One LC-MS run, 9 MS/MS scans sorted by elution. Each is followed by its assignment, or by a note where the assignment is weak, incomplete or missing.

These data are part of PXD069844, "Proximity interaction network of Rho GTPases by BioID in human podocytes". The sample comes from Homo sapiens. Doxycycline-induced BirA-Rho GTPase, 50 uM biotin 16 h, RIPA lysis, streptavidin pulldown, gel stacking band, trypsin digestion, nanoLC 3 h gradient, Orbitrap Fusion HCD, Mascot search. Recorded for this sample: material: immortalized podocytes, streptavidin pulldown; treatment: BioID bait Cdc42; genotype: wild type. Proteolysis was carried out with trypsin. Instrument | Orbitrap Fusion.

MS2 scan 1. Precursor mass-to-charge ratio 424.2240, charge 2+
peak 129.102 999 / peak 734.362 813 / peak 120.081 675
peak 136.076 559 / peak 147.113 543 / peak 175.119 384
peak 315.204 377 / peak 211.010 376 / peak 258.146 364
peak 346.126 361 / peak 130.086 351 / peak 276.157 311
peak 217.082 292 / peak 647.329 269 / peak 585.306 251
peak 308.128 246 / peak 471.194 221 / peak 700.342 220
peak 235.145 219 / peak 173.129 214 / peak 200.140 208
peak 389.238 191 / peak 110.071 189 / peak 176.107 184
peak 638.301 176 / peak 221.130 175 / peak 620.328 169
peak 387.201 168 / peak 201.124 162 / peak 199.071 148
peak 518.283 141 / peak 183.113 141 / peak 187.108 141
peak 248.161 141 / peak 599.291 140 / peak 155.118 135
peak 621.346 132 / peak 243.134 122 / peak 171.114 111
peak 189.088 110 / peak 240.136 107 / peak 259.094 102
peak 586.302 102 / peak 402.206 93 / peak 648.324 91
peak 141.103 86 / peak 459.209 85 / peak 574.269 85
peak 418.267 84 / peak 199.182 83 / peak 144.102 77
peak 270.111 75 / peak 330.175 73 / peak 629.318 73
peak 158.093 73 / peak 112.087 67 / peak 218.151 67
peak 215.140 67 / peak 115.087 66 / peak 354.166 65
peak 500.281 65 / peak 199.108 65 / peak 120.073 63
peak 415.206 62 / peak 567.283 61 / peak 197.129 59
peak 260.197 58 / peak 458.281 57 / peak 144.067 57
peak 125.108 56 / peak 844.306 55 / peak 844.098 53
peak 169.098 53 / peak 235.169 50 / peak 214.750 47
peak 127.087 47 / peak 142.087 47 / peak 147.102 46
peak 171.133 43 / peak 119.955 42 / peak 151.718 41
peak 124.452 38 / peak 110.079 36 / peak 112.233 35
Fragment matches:
129.102 → y1-H2O
130.086 → y1-NH3
147.113 → y1
173.129 → a2
183.113 → b2-H2O
201.124 → b2
258.146 → y2-H2O
276.157 → y2
346.126 → SEE internal
389.238 → y3
459.209 → b4
518.283 → y4
629.318 → y5-H2O
647.329 → y5
734.362 → y6
Leading candidate: LSEEIEK [highly likely]
Chemical formula: C36H62N8O15
Monoisotopic mass: 846.4335 Da
Mass error: -0.0 ppm
Explained intensity: 36%

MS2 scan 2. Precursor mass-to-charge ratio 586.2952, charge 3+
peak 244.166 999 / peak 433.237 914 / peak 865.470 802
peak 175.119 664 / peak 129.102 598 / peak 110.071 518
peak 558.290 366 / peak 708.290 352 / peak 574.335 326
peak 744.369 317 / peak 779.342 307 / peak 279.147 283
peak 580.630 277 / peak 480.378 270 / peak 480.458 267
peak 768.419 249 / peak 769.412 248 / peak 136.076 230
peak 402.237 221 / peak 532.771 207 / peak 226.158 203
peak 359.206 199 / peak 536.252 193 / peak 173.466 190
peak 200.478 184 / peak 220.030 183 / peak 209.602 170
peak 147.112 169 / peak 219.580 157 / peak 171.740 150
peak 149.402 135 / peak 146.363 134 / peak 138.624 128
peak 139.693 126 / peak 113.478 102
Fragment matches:
110.071 → immonium H
175.119 → y1
226.158 → KP internal
279.147 → b2
359.206 → y3
433.237 → y8++
536.252 → b4
574.335 → y5
580.630 → p-NH3+++
708.290 → b6
768.419 → y7
779.342 → b7
865.470 → y8
Leading candidate: (+27.99)-IHQEGDALPGHSKPSR [highly likely]
Chemical formula: C74H117N25O25
Monoisotopic mass: 1755.8652 Da
Mass error: -0.8 ppm
Explained intensity: 49%

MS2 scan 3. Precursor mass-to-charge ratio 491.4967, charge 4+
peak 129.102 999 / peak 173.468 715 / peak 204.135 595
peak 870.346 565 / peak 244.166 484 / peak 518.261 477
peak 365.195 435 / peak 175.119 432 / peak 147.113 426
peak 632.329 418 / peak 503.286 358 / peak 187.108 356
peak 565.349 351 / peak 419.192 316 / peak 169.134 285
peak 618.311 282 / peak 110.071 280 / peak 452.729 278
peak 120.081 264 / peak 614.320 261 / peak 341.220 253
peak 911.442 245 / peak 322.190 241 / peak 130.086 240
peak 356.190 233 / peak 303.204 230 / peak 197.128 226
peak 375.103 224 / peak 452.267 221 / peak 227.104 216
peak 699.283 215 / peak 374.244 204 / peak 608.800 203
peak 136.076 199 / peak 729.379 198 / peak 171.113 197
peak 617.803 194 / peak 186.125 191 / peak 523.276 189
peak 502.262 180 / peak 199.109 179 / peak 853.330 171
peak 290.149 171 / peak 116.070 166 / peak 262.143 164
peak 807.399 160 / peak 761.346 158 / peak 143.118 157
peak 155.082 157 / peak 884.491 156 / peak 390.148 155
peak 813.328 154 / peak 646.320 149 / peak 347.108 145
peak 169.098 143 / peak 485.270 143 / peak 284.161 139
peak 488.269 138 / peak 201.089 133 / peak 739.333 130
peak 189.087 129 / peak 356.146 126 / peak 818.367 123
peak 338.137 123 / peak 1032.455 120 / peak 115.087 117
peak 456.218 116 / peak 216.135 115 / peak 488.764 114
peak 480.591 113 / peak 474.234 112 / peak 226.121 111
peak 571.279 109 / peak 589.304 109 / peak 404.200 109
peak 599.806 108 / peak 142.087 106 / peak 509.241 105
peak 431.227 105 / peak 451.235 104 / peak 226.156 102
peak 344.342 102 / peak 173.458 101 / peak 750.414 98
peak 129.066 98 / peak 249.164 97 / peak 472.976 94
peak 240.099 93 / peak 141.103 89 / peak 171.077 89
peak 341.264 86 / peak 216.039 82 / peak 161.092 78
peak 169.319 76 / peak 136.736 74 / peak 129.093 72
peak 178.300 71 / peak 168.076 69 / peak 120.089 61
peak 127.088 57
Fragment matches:
120.081 → immonium F
129.102 → y1-H2O
130.086 → y1-NH3
147.113 → y1
186.125 → y2-H2O
187.108 → y2-NH3
204.135 → y2
284.161 → PVS internal
303.204 → y3
338.137 → EEP-H2O internal
356.146 → EEP internal
356.190 → y7-H2O++
365.195 → y7++
374.244 → y4
404.200 → b6++
452.729 → b7++
485.270 → y5-H2O
502.262 → b8++
503.286 → y5
589.304 → b10++
608.800 → b11-H2O++
614.320 → y6-H2O
617.803 → b11++
632.329 → y6
729.379 → y7
807.399 → b6
Leading candidate: K(+58.01)FSKEEPVSSGPEEAVGK [more likely than not]; alternatively KFSK(+58.01)EEPVSSGPEEAVGK [less likely]
Localization is not certain.

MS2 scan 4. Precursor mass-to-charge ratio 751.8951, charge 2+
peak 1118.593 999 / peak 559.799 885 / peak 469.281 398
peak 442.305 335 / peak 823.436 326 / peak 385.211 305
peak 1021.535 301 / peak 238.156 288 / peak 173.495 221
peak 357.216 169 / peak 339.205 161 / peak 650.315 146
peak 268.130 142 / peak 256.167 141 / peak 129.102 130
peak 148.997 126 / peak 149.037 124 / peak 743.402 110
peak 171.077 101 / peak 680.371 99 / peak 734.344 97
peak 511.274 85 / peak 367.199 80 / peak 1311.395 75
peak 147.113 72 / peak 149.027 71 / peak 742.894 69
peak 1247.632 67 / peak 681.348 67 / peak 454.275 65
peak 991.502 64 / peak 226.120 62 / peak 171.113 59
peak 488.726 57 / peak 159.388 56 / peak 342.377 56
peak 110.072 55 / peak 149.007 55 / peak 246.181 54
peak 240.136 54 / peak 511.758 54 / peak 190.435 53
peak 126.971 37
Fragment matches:
129.102 → a1
147.113 → y1
226.120 → PQ internal
238.156 → b2-H2O
256.167 → b2
357.216 → a3
367.199 → b3-H2O
385.211 → b3
469.281 → y5
511.274 → y10++
559.799 → y11++
650.315 → PPTPQE internal
680.371 → b6
742.894 → p-H2O++
743.402 → p-H2O++ 13C
823.436 → y8
1021.535 → y10
1118.593 → y11
1247.632 → y12
Leading candidate: K(+27.99)VEPPTPQEPGPAK [less likely]; alternatively (+27.99)-KVEPPTPQEPGPAK [less likely]
Localization is not certain.

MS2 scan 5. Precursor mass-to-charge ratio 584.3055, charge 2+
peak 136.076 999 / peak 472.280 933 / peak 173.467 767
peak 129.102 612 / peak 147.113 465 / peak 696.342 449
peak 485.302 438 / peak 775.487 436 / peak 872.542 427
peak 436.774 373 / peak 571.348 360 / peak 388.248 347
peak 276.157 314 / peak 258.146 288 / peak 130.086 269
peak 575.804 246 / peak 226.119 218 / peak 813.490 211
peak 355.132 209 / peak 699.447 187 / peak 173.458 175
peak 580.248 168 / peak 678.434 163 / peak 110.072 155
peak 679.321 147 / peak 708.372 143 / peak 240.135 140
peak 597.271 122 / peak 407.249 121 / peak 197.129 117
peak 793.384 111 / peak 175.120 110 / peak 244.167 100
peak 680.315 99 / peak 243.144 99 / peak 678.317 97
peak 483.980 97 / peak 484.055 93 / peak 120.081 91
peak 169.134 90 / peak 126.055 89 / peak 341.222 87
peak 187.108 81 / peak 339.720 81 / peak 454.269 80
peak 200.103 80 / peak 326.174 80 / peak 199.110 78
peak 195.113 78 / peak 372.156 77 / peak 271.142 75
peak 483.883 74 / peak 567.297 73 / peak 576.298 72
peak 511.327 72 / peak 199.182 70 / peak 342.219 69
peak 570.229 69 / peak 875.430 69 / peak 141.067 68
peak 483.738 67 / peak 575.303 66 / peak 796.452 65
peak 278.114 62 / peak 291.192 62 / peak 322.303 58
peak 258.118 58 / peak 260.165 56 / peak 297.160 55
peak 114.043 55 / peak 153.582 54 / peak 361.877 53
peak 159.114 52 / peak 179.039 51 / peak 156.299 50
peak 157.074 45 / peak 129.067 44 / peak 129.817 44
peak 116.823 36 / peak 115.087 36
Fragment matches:
129.102 → y1-H2O
130.086 → y1-NH3
136.076 → immonium Y
147.113 → y1
169.134 → VP-CO internal
197.129 → VP internal
258.146 → y2-H2O
276.157 → y2
278.114 → YN internal
326.174 → PVE internal
341.222 → y6-H2O++
355.132 → b2
407.249 → y7++
454.269 → y4-H2O
472.280 → y4
571.348 → y5
575.303 → p-H2O++
575.804 → p-NH3++
580.248 → b4-NH3
597.271 → b4
678.317 → b5-H2O
679.321 → b5-NH3
696.342 → b5
699.447 → y6
793.384 → b6
796.452 → y7-NH3
813.490 → y7
875.430 → b7-NH3
Leading candidate: (+27.99)-YYNKVPVEK [highly likely]
Chemical formula: C55H82N12O16
Monoisotopic mass: 1166.5972 Da
Mass error: -0.6 ppm
Explained intensity: 52%

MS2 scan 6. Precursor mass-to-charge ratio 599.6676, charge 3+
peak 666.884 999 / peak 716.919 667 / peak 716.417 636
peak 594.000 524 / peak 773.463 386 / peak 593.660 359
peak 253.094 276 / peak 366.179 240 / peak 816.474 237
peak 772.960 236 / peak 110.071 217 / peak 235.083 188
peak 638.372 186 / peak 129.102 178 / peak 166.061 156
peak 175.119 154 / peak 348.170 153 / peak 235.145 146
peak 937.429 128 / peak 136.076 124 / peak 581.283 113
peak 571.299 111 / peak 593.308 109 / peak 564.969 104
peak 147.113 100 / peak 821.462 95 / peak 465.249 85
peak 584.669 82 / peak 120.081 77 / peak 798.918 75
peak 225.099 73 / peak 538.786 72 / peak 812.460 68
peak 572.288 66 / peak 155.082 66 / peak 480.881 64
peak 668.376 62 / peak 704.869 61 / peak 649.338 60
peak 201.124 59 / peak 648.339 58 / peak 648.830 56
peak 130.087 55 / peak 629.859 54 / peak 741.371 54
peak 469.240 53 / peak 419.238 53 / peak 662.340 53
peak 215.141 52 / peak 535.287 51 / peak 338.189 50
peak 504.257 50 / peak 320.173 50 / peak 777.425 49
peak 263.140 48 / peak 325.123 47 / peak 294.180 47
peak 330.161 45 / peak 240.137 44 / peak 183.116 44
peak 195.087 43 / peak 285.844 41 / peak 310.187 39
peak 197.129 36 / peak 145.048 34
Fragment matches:
110.071 → immonium H
155.082 → GP internal
166.061 → b1
175.119 → y1
183.116 → SL-H2O internal
197.129 → PV internal
201.124 → SL internal
225.099 → a2
235.083 → b2-H2O
253.094 → b2
348.170 → b3-H2O
366.179 → b3
465.249 → b4
504.257 → b5-H2O
594.000 → p-NH3+++
629.859 → y12-NH3++
638.372 → y12++
666.884 → y13++
716.417 → y14++
716.919 → y14++ 13C
772.960 → y15++
773.463 → y15++ 13C
816.474 → y16++
Leading candidate: (+27.99)-HSLVGPQQLGGRPAPVR [about even]

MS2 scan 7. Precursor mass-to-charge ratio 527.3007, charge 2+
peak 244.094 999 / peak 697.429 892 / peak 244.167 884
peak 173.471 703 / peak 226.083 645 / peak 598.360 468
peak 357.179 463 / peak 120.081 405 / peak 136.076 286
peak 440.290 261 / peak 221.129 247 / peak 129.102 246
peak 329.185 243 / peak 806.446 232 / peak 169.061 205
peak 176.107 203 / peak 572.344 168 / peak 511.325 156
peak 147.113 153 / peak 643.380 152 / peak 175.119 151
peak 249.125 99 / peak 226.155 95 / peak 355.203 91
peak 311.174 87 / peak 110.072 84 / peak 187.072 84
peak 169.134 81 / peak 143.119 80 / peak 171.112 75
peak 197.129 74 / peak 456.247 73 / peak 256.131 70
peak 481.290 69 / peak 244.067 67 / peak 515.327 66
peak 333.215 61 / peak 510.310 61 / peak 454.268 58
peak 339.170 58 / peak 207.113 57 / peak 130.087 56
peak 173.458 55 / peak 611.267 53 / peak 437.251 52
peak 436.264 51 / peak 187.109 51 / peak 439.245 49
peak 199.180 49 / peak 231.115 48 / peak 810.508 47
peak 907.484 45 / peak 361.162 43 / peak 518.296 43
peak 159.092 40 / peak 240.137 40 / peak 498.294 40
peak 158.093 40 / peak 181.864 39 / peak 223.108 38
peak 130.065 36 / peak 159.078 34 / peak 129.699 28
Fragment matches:
129.102 → y1-H2O
130.087 → y1-NH3
143.119 → GI-CO internal
147.113 → y1
159.078 → a2
169.061 → b2-H2O
169.134 → PV-CO internal
171.112 → GI internal
187.072 → b2
187.109 → VS internal
197.129 → PV internal
226.083 → b3-H2O
226.155 → y2-H2O
244.094 → b3
244.167 → y2
256.131 → SAP internal
329.185 → a4
339.170 → b4-H2O
357.179 → b4
440.290 → y4
456.247 → b5
511.325 → y5
518.296 → p-H2O++
598.360 → y6
697.429 → y7
810.508 → y8
907.484 → b10
Leading candidate: (+27.99)-GTGIVSAPVPK [highly likely]
Chemical formula: C47H80N12O15
Monoisotopic mass: 1052.5866 Da
Mass error: +0.2 ppm
Explained intensity: 62%

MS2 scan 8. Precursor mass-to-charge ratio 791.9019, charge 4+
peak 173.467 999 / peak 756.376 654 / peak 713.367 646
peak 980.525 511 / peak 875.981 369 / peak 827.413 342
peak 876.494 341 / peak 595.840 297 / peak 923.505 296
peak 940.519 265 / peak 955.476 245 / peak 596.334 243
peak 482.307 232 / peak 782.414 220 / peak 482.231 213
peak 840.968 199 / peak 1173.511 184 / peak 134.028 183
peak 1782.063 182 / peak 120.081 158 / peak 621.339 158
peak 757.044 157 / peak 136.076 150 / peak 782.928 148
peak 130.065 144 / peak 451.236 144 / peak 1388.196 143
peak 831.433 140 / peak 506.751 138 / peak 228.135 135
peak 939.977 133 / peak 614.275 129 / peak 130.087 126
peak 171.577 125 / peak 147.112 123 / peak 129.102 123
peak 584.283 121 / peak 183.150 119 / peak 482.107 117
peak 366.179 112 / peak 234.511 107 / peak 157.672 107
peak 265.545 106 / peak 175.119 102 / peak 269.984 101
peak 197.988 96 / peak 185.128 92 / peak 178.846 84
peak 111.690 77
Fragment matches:
129.102 → y1-H2O
130.087 → y1-NH3
136.076 → immonium Y
147.112 → y1
451.236 → b4
506.751 → b10++
756.376 → b7
782.414 → y13-NH3++
827.413 → b8
875.981 → y15++
955.476 → b9
1173.511 → b11
Leading candidate: (+27.99)-TALHYAAAQGC(+58.01)LQAVQILC(+58.01)EHKSPINLK [less likely]; alternatively T(+27.99)ALHYAAAQGC(+58.01)LQAVQILC(+58.01)EHKSPINLK [less likely]
Localization is not certain.

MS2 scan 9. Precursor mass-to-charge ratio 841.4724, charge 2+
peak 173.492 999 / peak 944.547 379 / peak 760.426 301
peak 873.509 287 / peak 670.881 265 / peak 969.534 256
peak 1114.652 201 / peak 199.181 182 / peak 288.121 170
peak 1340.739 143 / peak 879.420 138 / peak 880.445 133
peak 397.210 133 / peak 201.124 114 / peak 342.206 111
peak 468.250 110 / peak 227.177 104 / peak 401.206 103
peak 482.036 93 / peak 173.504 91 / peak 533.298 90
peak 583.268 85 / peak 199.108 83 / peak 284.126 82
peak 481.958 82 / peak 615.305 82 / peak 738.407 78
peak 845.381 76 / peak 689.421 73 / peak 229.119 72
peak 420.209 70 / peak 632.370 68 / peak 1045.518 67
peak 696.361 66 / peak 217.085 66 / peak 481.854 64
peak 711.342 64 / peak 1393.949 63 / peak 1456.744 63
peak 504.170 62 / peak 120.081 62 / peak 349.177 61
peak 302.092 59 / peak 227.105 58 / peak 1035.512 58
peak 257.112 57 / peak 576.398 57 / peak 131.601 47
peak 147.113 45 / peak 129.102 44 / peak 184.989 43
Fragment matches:
129.102 → y1-H2O
147.113 → y1
199.181 → a2
227.177 → b2
284.126 → PEG internal
342.206 → b3
349.177 → y3
397.210 → PEGL internal
420.209 → y4
468.250 → PEGLA internal
533.298 → y5
632.370 → y6
670.881 → y14++
738.407 → b7
760.426 → y8
873.509 → y9
944.547 → y10
1114.652 → y12
1340.739 → y14
Leading candidate: ILDPEGLALGAVIAS(+27.99)SK [about even]; alternatively ILDPEGLALGAVIASS(+27.99)K [about even]
Localization is not certain.